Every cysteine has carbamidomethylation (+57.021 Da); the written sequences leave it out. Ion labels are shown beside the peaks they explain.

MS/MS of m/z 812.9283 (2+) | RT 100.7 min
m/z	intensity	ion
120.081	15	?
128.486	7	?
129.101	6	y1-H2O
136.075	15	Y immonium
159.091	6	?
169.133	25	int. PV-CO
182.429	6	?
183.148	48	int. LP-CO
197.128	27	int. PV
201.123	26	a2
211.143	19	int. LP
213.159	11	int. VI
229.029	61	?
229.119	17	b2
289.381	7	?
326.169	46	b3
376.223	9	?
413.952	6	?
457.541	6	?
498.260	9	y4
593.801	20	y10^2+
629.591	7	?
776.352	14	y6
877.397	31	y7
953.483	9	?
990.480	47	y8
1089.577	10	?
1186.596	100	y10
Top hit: DLPIPVITYDTYSK [almost certain]
Modifications: none
Calculated mass: 1623.8396 Da
Error: +1.5 ppm
Share of listed intensity explained: 76%
Bonds covered: 7 of 13
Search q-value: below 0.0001
From protein: Beta-chimaerin (CHN2, P52757)
Taxon: Homo sapiens
Measured neutral mass: 1623.842 Da

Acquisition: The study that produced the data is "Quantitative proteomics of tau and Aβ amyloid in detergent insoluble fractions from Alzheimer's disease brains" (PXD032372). The specimen is from Homo sapiens. The sample: material: frontal cortex; clinical group: Alzheimer's disease. Digestion of the proteins employed trypsin. The mass spectrometer used was Orbitrap Eclipse, with HCD as the fragmentation method.